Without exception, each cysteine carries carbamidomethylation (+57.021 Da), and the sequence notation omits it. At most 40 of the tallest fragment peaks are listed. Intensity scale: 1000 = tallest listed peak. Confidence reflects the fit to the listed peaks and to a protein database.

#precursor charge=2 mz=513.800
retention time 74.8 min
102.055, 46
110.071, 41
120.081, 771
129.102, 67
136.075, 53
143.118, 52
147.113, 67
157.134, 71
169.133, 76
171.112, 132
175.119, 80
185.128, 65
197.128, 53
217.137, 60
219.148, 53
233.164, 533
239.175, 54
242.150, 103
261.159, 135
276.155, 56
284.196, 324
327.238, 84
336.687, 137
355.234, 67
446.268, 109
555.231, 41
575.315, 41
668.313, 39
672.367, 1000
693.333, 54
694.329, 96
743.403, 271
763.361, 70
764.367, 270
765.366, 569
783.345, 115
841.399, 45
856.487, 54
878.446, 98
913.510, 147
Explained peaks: 102.055 [immonium E], 143.118 [a2], 171.112 [b2], 175.119 [y1], 242.150 [int(GLA)], 284.196 [b3], 327.238 [a4], 336.687 [y6++], 355.234 [b4], 446.268 [y4], 575.315 [y5], 672.367 [y6], 743.403 [y7], 856.487 [y8], 913.510 [y9]
Proposed peptide: LGLAPEALSR - confident, 99%
Modifications: none | Share of listed intensity explained: 43% | Cleavages seen: 7 of 9 | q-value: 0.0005 | Precursor neutral mass: 1025.585 Da

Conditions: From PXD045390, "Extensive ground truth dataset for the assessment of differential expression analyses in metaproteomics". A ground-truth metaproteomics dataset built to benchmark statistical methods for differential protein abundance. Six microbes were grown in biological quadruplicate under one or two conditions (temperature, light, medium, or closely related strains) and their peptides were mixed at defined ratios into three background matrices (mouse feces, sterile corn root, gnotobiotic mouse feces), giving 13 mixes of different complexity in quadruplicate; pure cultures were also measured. Digestion: trypsin. The measurements used Orbitrap Exploris 480 as the mass spectrometer and HCD for fragmentation.